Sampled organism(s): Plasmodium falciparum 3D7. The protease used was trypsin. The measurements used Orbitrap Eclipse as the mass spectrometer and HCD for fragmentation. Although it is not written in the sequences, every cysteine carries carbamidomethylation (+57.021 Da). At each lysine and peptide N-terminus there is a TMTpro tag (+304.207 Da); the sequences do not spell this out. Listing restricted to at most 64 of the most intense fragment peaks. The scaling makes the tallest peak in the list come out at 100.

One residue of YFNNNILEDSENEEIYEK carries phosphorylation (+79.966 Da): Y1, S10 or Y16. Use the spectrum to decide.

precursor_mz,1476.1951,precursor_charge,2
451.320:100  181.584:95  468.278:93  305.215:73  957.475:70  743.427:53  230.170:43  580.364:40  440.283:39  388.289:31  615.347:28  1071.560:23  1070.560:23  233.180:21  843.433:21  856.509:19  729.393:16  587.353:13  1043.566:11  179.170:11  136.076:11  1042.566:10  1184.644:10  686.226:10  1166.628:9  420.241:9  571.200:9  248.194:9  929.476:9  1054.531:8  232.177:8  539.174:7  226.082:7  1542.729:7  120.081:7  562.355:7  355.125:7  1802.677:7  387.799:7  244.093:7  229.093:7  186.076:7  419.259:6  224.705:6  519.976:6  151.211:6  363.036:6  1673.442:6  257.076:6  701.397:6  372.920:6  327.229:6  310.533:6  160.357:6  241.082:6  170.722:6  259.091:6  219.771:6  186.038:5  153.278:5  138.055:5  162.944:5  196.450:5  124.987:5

The signal assigned to y3 at 743.427 and y4 at 856.509 is compatible with S10 and not with Y16. Judged by b1 at 468.278, b2 at 615.347 and b5 at 957.475, the fit is to S10 and not to Y1. Result: site S10, YFNNNILEDS[Phospho]ENEEIYEK.

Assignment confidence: confident, 99%
Ion assignments:
451.320: y1
580.364: y2
743.427: y3
856.509: y4
468.278: b1
615.347: b2
729.393: b3
843.433: b4
957.475: b5
1070.560: b6
562.355: y2-H2O
1166.628: b7-NH3
440.283: a1
587.353: a2
701.397: a3
929.476: a5
1042.566: a6
226.082: internal EN-H2O
229.093: internal NN
241.082: internal EE-H2O
244.093: internal EN
259.091: internal EE
120.081: immonium F
136.076: immonium Y
305.215: tag ion
1043.566: a6 M+1
1071.560: b6 M+1